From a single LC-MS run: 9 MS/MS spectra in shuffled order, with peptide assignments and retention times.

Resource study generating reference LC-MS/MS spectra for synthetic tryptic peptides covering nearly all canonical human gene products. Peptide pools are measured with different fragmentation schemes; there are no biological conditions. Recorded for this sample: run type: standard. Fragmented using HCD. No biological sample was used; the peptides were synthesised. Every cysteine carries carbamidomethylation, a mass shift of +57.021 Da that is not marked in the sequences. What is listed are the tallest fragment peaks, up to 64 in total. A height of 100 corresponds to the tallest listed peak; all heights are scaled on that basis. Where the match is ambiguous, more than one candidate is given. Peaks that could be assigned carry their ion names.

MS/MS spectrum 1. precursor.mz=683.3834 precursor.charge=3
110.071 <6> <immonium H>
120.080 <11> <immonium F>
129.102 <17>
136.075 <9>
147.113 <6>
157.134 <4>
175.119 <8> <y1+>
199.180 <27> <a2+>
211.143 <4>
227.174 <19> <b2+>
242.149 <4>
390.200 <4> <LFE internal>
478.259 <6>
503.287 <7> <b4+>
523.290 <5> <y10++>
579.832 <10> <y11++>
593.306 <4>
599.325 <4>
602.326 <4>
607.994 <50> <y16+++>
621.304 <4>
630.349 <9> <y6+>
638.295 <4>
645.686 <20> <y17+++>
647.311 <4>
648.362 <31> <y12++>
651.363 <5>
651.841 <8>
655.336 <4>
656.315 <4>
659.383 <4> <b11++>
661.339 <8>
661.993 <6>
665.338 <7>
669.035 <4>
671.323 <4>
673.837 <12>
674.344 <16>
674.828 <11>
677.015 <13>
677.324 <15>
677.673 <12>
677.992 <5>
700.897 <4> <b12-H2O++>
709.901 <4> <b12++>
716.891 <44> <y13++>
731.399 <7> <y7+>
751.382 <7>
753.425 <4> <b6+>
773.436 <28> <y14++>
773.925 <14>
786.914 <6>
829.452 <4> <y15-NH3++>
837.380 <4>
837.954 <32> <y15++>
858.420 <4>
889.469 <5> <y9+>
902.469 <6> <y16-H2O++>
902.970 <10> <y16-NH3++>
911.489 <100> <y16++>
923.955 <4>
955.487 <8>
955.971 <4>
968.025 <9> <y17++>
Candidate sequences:
- LLFEIHHLRSATPATVSR: 99%
tR = 30.1 min

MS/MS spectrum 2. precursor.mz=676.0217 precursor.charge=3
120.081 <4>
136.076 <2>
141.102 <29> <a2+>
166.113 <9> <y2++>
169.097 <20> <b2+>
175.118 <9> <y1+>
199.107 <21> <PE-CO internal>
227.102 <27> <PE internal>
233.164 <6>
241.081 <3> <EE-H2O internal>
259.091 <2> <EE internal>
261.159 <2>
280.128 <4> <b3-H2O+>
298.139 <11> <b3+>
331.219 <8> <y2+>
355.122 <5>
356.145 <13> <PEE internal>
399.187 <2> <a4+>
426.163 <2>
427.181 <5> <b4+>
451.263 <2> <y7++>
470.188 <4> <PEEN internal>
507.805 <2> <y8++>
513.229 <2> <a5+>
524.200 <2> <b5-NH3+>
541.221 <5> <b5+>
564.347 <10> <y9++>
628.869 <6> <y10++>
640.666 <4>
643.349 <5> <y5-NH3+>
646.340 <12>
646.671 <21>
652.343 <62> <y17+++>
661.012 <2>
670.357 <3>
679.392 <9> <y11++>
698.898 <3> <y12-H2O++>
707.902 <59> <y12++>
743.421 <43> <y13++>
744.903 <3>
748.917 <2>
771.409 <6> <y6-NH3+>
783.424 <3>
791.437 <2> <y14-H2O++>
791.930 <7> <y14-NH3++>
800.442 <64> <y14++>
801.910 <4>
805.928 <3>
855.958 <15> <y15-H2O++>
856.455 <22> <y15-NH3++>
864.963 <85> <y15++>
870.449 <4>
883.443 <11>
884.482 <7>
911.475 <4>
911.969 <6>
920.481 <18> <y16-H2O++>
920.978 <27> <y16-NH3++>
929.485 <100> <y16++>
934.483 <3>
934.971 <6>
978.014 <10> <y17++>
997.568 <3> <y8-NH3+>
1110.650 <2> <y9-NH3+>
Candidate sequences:
- APEENAGTELLLQSLERR: 99%
tR = 48.0 min

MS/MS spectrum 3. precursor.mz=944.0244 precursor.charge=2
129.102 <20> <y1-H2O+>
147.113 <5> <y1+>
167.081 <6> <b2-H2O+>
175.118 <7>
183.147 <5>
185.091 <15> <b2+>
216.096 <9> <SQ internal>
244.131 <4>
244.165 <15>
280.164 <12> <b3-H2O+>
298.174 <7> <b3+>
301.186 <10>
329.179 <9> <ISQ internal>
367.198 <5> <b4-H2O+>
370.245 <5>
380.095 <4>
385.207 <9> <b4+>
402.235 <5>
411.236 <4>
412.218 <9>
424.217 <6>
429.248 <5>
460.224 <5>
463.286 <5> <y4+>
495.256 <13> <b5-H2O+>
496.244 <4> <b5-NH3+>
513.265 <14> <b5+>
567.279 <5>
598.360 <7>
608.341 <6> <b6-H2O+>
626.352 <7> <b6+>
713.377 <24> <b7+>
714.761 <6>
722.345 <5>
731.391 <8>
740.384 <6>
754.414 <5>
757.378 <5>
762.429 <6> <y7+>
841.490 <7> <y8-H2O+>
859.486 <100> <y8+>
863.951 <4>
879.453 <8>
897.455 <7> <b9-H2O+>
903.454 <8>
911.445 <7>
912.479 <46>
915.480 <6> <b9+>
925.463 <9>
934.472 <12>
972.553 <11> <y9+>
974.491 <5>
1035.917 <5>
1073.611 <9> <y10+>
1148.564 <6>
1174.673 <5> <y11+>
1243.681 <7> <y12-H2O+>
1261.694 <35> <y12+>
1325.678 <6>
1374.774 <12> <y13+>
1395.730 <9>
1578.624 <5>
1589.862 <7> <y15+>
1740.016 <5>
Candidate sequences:
- PSISQISTTLPPTTSTKK: 99%
tR = 33.9 min

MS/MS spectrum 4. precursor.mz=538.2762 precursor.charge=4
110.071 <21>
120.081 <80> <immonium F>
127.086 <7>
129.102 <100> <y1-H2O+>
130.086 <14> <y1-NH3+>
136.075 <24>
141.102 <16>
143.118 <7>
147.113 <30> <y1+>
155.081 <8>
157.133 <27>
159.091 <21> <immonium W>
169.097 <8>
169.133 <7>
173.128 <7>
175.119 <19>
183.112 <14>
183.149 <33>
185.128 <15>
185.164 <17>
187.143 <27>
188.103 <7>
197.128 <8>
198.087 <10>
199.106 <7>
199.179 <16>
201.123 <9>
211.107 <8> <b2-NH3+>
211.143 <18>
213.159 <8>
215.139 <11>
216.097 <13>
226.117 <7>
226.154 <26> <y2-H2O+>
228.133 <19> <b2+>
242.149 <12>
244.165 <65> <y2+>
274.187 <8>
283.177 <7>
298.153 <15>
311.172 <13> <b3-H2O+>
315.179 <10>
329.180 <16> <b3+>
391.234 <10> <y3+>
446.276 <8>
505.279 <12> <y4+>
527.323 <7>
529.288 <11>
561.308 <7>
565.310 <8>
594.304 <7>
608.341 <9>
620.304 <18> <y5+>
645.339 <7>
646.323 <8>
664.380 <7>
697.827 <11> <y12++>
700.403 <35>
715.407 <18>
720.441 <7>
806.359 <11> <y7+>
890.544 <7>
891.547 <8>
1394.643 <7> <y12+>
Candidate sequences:
- LNTIWKPKSEFGEDNFPK: 99%
tR = 39.4 min

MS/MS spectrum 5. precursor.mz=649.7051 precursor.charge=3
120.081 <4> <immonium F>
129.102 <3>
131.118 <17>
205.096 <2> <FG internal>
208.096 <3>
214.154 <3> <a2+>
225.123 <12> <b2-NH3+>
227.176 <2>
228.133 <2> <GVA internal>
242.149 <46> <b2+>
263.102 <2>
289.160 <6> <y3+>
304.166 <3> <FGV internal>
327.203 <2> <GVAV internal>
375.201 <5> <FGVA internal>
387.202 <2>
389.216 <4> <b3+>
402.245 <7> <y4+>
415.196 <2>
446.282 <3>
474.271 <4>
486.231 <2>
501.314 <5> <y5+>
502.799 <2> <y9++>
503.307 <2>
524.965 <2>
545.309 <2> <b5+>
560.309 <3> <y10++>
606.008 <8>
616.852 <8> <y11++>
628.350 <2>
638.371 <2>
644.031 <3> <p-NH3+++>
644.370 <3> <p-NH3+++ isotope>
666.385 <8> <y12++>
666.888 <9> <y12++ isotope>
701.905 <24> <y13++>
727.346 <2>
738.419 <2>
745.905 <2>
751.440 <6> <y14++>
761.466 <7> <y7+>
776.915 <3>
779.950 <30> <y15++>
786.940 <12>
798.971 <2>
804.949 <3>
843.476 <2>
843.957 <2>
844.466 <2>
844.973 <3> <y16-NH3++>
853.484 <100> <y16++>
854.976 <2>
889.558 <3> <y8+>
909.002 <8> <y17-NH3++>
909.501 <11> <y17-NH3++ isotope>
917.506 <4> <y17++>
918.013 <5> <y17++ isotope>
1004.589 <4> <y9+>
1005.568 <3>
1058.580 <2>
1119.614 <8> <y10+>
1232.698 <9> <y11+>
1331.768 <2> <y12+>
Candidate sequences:
- LQFGVAVIDDKLFVIGGR: 99%
tR = 57.8 min

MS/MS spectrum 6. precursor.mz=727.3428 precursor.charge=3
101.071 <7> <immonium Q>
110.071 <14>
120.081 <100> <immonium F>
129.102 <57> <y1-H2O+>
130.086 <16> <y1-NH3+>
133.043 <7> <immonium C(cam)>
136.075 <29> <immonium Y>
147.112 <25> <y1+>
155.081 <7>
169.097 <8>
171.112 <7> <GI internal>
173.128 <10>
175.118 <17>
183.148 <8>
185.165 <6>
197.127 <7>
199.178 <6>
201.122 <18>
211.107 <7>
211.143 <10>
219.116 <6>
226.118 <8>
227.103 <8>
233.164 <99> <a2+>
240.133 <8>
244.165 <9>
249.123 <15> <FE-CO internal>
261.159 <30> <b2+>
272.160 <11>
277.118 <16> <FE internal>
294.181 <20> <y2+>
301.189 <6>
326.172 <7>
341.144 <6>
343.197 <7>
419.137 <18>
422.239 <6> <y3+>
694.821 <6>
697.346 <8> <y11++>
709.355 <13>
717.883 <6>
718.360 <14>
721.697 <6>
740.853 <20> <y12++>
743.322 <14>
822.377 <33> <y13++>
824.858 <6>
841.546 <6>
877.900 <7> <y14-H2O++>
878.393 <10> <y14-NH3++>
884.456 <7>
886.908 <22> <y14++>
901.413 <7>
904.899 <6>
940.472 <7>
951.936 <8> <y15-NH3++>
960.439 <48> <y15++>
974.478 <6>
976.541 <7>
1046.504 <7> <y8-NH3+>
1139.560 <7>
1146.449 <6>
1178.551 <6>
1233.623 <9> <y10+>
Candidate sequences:
- FIFEYSCGINRENQQFK: 99%
tR = 40.5 min

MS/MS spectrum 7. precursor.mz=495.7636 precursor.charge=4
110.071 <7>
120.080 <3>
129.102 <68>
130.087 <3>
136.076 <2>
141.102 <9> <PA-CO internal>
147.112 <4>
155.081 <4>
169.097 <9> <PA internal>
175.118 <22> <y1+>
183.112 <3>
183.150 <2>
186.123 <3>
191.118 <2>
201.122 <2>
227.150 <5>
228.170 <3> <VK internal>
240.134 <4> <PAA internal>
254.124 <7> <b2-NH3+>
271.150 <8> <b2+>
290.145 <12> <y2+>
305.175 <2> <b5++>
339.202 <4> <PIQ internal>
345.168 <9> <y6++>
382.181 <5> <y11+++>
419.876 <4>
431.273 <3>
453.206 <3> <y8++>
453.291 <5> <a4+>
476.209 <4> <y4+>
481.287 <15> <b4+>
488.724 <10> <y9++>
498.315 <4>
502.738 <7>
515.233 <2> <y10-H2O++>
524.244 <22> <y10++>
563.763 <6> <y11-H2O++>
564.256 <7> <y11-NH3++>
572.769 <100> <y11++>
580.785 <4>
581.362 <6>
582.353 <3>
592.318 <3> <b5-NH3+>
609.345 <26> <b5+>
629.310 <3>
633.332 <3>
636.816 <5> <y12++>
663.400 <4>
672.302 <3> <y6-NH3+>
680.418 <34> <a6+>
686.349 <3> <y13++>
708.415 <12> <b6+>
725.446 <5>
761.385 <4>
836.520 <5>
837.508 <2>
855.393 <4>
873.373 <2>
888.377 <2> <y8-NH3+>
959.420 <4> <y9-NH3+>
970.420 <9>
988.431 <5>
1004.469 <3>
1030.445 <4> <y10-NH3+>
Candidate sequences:
- NRPIQVKPAASEGRGEDR: 99%
tR = 17.3 min

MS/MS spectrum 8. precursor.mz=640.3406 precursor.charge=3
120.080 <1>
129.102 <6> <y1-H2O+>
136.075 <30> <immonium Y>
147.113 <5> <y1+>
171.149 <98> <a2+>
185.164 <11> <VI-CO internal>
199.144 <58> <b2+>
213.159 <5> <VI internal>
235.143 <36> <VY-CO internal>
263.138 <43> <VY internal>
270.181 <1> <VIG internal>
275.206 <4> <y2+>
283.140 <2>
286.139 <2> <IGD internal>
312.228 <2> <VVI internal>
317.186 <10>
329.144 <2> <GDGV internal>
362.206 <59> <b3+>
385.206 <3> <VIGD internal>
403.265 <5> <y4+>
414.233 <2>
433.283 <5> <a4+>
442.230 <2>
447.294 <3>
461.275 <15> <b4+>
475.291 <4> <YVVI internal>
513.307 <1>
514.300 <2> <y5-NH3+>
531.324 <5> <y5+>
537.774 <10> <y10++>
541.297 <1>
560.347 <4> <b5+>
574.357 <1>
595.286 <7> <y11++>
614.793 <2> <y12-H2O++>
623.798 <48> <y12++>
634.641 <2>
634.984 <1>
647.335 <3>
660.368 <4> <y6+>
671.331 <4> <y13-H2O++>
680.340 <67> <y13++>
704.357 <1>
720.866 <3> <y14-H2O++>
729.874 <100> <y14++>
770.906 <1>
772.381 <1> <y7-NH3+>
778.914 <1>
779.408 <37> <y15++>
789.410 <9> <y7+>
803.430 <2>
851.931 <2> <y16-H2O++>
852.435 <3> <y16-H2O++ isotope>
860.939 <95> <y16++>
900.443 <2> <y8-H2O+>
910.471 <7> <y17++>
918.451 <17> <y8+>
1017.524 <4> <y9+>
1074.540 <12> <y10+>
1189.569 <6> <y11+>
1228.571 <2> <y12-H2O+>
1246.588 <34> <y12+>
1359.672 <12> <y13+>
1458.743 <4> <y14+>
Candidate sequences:
- VVYVVIGDGVEEEQGAKK: 99%
tR = 35.7 min

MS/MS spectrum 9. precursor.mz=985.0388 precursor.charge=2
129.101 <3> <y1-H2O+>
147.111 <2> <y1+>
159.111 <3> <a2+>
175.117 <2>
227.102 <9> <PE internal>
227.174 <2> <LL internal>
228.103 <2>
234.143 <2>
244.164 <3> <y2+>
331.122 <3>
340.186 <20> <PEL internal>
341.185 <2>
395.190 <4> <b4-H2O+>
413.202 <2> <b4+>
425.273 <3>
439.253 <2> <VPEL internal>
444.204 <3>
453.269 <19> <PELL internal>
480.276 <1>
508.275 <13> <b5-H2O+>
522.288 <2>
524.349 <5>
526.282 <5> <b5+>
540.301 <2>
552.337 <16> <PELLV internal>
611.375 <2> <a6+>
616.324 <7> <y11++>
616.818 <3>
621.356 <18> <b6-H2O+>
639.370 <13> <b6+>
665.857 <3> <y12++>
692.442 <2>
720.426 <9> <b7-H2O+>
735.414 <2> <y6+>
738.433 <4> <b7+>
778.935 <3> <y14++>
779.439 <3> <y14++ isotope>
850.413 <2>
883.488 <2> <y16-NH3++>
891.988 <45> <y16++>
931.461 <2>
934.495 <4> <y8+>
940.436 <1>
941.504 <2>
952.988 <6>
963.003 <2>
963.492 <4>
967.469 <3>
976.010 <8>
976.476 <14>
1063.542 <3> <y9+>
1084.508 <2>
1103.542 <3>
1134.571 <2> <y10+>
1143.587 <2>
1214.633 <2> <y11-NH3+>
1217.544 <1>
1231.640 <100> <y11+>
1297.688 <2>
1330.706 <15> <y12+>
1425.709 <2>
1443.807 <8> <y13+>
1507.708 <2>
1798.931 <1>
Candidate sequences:
- SVPELLVPAEAQSFRTPK: 99%
tR = 44.8 min